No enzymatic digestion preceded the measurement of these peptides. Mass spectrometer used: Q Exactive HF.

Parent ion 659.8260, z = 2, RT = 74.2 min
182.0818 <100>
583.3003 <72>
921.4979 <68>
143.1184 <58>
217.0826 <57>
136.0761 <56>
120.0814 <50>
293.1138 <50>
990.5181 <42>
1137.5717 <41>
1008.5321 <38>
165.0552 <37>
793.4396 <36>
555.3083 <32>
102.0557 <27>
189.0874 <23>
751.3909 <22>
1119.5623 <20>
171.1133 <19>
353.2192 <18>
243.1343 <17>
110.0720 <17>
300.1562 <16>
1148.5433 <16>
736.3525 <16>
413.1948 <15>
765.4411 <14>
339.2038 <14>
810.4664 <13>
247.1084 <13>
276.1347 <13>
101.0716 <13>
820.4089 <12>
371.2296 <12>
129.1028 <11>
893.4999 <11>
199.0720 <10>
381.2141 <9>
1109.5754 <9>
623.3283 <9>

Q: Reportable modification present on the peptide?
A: No.

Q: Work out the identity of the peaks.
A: 182.0818: y1 +Y; 736.3525: y6; 1148.5433: y9 +FQH; 171.1133: b2 +GL; 583.3003: b5 +FQH; 793.4396: b7 +PL; 921.4979: b8 +Q; 1008.5321: b9 +S; 1137.5717: b10 +E; 293.1138: y2-H2O; 990.5181: b9-H2O; 1119.5623: b10-H2O; 143.1184: a2; 555.3083: a5; 765.4411: a7; 893.4999: a8; 1109.5754: a10; 189.0874: int SE-CO; 199.0720: int SE-H2O; 217.0826: int SE; 276.1347: int FQ; 339.2038: int PLQ; 413.1948: int FQH; 101.0716: imm. Q; 102.0557: imm. E; 110.0720: imm. H; 120.0814: imm. F; 136.0761: imm. Y

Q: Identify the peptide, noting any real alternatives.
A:
1. GLFQHPLQSEY (very strong)

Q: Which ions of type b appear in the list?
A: b2, b5, b7, b8, b9 and b10.

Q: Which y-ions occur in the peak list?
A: y1, y6 and y9.

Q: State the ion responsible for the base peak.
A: m/z 182.0818 represents y1, namely the last residue (Y), charge 1+.